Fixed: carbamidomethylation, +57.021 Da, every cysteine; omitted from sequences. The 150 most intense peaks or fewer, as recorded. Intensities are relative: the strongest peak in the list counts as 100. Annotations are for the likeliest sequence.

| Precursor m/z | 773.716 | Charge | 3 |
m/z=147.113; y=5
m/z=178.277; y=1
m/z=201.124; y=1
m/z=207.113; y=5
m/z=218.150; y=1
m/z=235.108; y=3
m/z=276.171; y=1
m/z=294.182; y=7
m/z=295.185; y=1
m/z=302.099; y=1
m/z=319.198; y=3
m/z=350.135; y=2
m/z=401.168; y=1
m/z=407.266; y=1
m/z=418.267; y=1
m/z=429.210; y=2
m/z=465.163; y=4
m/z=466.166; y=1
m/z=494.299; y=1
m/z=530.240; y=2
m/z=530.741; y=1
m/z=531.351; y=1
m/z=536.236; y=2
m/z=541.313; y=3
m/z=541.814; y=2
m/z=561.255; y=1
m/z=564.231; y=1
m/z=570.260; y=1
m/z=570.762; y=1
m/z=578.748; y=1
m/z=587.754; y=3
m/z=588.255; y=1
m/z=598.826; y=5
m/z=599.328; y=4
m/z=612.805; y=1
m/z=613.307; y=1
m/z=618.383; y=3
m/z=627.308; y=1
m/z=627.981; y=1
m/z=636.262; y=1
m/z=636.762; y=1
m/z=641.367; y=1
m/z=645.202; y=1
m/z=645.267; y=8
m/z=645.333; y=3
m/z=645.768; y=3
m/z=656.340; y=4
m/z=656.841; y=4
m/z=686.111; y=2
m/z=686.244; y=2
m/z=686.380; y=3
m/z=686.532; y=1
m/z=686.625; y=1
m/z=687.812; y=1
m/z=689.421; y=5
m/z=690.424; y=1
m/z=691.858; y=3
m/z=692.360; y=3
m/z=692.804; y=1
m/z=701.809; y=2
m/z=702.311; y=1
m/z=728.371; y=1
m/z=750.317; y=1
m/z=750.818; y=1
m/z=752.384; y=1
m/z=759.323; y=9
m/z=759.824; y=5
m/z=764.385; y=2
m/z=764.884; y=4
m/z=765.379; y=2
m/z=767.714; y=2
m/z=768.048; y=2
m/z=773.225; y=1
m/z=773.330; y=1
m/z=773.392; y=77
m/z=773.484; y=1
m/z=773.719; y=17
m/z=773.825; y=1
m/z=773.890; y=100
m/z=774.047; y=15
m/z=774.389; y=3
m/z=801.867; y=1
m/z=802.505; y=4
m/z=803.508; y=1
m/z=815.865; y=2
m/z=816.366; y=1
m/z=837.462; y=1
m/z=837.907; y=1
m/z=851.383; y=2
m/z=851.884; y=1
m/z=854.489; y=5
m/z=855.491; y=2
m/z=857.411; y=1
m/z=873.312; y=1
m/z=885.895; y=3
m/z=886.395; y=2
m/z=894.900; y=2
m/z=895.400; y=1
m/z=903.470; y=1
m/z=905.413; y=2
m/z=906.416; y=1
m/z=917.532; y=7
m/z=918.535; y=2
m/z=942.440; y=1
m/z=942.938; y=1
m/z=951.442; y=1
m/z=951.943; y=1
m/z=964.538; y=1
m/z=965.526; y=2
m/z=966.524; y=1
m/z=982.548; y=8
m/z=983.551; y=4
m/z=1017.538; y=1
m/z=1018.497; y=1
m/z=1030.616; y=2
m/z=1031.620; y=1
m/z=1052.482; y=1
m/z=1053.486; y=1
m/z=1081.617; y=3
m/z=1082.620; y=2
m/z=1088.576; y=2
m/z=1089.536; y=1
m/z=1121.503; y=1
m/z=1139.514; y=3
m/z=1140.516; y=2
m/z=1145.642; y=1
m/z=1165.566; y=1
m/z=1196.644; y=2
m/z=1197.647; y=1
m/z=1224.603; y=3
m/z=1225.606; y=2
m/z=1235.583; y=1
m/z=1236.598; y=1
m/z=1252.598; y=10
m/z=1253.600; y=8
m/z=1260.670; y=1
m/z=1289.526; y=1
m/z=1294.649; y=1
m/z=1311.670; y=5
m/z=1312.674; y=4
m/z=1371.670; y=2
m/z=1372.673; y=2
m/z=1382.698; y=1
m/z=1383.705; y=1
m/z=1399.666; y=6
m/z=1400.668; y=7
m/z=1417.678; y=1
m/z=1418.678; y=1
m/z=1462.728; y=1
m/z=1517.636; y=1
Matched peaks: 147.113 = y1+, 201.124 = y2-NH3+, 218.150 = y2+, 319.198 = y3+, 418.267 = y4+, 429.210 = b8++, 530.240 = b10++, 530.741 = b10++ iso1, 531.351 = y5+, 578.748 = b11-H2O++, 587.754 = b11++, 588.255 = b11++ iso1, 618.383 = y6+, 636.262 = b12-H2O++, 636.762 = b12-H2O++ iso1, 645.202 = int. PDSDDD, 645.267 = b12++, 645.333 = b6+, 645.768 = b12++ iso1, 689.421 = y7+, 690.424 = y7+ iso1, 692.804 = b13-H2O++, 701.809 = b13++, 702.311 = b13++ iso1, 750.317 = b14-H2O++, 750.818 = b14-H2O++ iso1, 759.323 = b14++, 759.824 = b14++ iso1, 767.714 = p-H2O+++, 768.048 = p-H2O+++ iso1, 773.719 = p+++, 774.047 = p+++ iso1, 802.505 = y8+, 803.508 = y8+ iso1, 815.865 = b15++, 816.366 = b15++ iso1, 837.907 = y16++, 851.383 = b16++, 851.884 = b16++ iso1, 857.411 = b8+, 885.895 = b17-H2O++, 886.395 = b17-H2O++ iso1, 894.900 = b17++, 895.400 = b17++ iso1, 917.532 = y9+, 918.535 = y9+ iso1, 942.440 = b18-H2O++, 942.938 = b18-H2O++ iso1, 951.442 = b18++, 951.943 = b18++ iso1, 1030.616 = y10+, 1031.620 = y10+ iso1, 1145.642 = y11+, 1260.670 = y12+, 1289.526 = b12+, 1462.728 = y14+, 1517.636 = b14+
Sequences that fit:
* SSGREKPDSDDDLDIASLVTAK (prob. 99%)
Modifications: none | Molecular formula: C95H159N27O40 | Calculated monoisotopic mass: 2318.1238 Da | Matched intensity: 28% | Backbone bonds with an ion: 14 of 21 | Protein: Leucine zipper protein 1 (LUZP1, Q86V48) | Protein positions: 651-672 | Measured neutral mass: 2318.126 Da | Order not fixed by the main ion series: S1-K6, P7-D8, S9-D10

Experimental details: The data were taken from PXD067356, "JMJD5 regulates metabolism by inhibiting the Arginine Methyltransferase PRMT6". Species in the dataset: Homo sapiens and Mus musculus. PAC digest on HILIC beads (KingFisher) with trypsin; nanoLC on 25 cm Aurora C18 column, 70 min gradient; Orbitrap Fusion Lumos, DIA mode (45 windows). Proteins were proteolysed with trypsin. MS/MS on Orbitrap Fusion Lumos, fragmentation by HCD.